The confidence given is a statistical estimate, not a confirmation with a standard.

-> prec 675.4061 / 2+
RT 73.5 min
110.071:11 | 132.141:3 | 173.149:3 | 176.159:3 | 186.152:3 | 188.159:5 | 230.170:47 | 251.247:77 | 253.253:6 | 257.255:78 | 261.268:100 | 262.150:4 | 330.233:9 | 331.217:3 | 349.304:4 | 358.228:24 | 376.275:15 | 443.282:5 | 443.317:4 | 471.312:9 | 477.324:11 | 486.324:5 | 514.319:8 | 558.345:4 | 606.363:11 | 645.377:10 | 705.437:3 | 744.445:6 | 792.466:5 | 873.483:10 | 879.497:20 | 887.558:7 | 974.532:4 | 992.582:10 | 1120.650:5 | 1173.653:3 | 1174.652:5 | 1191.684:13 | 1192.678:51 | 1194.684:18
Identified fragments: 376.275 (y(1)), 477.324 (y(2)), 606.363 (y(3)), 705.437 (y(4)), 792.466 (y(5)), 879.497 (y(6)), 992.582 (y(7)), 358.228 (b(1)), 471.312 (b(2)), 558.345 (b(3)), 645.377 (b(4)), 744.445 (b(5)), 873.483 (b(6)), 974.532 (b(7)), 330.233 (a(1)), 443.317 (a(2)), 230.170 (tag ion)
Hits:
1) [TMT6plex]-QISSVETK[TMT6plex] - almost certain, 99%
Calculated mass: 1348.7968 Da | Intensity explained: 33% | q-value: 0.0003 | Source protein: Structural maintenance of chromosomes protein (MGAL_10B028162, A0A8B6FDQ4) | Precursor neutral mass: 1348.798 Da | Order not fixed by the main ion series: none

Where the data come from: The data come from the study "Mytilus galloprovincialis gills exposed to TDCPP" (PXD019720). The sample was taken from Mytilus galloprovincialis. Sample conditions: run type: fraction series; material: gills; mixed conditions: control, solvent control (acetone) and TDCPP 10 µg/L at 7 and 28 days; extract: high pH reversed-phase peptide fraction; fraction: fraction 4. Digestion of the proteins employed trypsin. Instrument for these spectra: LTQ Orbitrap Elite.